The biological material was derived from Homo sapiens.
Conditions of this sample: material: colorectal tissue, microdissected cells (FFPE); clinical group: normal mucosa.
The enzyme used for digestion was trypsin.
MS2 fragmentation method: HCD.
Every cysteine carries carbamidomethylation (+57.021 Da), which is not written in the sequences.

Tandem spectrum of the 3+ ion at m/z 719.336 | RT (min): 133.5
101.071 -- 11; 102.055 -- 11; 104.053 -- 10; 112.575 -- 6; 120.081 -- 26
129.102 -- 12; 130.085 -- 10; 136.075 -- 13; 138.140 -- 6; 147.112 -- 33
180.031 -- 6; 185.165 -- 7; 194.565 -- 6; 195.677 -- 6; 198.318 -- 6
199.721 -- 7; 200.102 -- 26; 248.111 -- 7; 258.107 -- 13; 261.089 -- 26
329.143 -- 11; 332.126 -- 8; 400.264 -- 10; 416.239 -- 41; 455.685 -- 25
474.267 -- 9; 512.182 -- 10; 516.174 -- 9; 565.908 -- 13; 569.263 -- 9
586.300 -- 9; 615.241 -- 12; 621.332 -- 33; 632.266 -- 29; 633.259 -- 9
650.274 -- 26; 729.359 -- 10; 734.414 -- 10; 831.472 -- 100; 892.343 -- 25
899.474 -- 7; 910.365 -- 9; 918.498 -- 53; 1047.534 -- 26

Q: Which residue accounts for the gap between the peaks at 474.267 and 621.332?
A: Spacing 147.065 -> phenylalanine (F), residue mass 147.068.

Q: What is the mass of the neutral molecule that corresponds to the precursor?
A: M = (m/z − 1.00728) × 3 = 2154.986 Da.

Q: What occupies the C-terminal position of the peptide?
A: Residue: lysine (K).

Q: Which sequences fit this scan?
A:
#1 QSSM(+15.99)TVMEAQESPLFNNVK 99%

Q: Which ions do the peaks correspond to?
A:
| m/z | ion |
|---|---|
| 101.071 | a1 |
| 102.055 | immonium E |
| 104.053 | immonium M |
| 120.081 | immonium F |
| 129.102 | y1-H2O |
| 130.085 | y1-NH3 |
| 147.112 | y1 |
| 200.102 | internal AQ |
| 258.107 | internal QE |
| 261.089 | internal ME |
| 329.143 | internal EAQ |
| 332.126 | internal MEA |
| 416.239 | y7++ |
| 474.267 | y4 |
| 586.300 | internal PLFNN |
| 621.332 | y5 |
| 632.266 | b6-H2O |
| 633.259 | b6-NH3 |
| 650.274 | b6 |
| 734.414 | y6 |
| 831.472 | y7 |
| 892.343 | b8-H2O |
| 910.365 | b8 |
| 918.498 | y8 |
| 1047.534 | y9 |